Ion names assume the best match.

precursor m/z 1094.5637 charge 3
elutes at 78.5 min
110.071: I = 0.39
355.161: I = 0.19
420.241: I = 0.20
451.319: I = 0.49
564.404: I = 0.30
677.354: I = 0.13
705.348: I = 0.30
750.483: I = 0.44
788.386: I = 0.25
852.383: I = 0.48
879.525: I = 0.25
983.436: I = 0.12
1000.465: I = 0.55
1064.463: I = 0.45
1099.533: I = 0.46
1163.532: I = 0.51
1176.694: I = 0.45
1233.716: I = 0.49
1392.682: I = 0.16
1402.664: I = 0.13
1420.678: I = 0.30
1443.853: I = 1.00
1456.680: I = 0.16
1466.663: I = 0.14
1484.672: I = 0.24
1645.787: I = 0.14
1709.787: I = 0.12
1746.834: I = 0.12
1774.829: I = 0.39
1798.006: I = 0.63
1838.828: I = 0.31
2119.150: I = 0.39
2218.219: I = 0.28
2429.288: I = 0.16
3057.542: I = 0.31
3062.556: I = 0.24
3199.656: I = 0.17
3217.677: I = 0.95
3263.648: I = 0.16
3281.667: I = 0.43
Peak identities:
| m/z | ion |
|---|---|
| 110.071 | imm. H |
| 355.161 | internal-PQE |
| 420.241 | b1 |
| 451.319 | y1 |
| 564.404 | y2 |
| 677.354 | a4 |
| 705.348 | b4 |
| 750.483 | y3 |
| 788.386 | b5-CH4SO |
| 852.383 | b5 |
| 879.525 | y4 |
| 1000.465 | b7-CH4SO |
| 1064.463 | b7 |
| 1099.533 | b8-CH4SO |
| 1163.532 | b8 |
| 1176.694 | y7 |
| 1233.716 | y8 |
| 1420.678 | b11-CH4SO |
| 1443.853 | y10 |
| 1456.680 | a11 |
| 1466.663 | b11-H2O |
| 1484.672 | b11 |
| 1645.787 | b13-CH4SO |
| 1709.787 | b13 |
| 1774.829 | b14-CH4SO |
| 1798.006 | y13 |
| 1838.828 | b14 |
| 2119.150 | y16 |
| 2218.219 | y17 |
| 3281.667 | p |
Proposed peptides:
1. (+304.21)-DNGNM(+15.99)PDVPSHPQEPLGPSLEWLK(+304.21), probability 50%
2. (+304.21)-DNGNM(+15.99)PDVPSHPQEPLGPSLEWIK(+304.21), probability 50%
Mass alone cannot separate the I and L versions.

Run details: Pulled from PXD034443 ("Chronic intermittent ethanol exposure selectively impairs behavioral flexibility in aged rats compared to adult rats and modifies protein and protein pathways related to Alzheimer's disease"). Origin (species): Rattus norvegicus. The digestion used trypsin. Acquired on Q Exactive HF.